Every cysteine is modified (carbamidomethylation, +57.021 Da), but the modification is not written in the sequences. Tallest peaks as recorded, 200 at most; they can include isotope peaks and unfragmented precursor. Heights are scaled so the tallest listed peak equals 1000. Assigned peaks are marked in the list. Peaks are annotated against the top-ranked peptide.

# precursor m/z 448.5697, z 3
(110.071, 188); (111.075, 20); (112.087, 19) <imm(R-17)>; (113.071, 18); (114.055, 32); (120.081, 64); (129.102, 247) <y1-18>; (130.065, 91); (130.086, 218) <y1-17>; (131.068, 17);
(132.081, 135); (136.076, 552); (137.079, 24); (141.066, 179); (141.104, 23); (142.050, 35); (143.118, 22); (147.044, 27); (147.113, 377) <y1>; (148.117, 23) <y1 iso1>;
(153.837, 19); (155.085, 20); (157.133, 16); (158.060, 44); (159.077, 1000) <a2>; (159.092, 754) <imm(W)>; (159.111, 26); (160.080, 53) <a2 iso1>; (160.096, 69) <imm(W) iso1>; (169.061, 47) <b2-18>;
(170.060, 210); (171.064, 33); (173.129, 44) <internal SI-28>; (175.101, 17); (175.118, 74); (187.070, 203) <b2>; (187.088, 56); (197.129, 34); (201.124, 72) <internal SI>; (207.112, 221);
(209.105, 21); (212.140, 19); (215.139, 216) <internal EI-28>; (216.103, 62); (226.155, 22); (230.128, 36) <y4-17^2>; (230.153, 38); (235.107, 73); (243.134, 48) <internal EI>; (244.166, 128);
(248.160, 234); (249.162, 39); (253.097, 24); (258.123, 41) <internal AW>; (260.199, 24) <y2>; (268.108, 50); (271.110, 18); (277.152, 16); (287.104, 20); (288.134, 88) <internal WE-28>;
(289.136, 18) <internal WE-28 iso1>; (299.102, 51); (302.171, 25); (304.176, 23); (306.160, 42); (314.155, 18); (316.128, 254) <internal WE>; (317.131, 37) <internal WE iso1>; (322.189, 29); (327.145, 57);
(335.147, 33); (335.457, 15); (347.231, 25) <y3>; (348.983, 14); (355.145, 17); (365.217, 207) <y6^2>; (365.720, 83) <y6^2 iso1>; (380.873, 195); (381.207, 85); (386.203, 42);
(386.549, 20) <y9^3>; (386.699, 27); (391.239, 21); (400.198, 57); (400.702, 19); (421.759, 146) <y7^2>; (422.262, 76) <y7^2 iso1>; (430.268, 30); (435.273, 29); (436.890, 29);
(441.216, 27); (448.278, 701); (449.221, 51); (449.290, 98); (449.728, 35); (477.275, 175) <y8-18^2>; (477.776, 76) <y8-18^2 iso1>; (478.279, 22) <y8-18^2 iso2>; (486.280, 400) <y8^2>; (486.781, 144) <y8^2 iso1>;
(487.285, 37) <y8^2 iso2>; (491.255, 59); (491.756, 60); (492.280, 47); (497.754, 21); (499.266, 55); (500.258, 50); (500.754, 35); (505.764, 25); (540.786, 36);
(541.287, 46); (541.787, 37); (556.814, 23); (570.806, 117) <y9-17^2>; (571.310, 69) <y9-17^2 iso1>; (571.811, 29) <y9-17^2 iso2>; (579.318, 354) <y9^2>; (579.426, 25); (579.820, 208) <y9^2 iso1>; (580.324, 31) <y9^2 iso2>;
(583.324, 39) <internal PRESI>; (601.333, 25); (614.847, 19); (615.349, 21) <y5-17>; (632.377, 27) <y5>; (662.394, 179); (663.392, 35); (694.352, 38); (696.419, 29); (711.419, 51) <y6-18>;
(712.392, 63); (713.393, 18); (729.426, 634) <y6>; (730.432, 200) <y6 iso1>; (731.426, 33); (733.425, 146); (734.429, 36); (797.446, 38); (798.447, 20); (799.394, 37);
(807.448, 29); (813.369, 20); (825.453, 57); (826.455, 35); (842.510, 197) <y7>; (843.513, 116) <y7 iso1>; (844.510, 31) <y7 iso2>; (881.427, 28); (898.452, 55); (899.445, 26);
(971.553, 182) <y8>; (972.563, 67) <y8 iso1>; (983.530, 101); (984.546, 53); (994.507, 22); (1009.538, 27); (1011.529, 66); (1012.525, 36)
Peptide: DAWEIPRESIK (confidence 0.80) or DAWEIPRESLK (confidence 0.15)
Measured neutral mass: 1342.687 Da

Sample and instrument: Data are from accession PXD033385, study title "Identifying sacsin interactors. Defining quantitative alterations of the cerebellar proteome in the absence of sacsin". The study covers Homo sapiens and Mus musculus. Conditions of this sample: strain: C57BL/6; material: cerebellum; genotype: wild type; extract: whole tissue lysate (8 M urea); method: Orbitrap Exploris 480. The proteins were cleaved with trypsin. The experiment used HCD for fragmentation.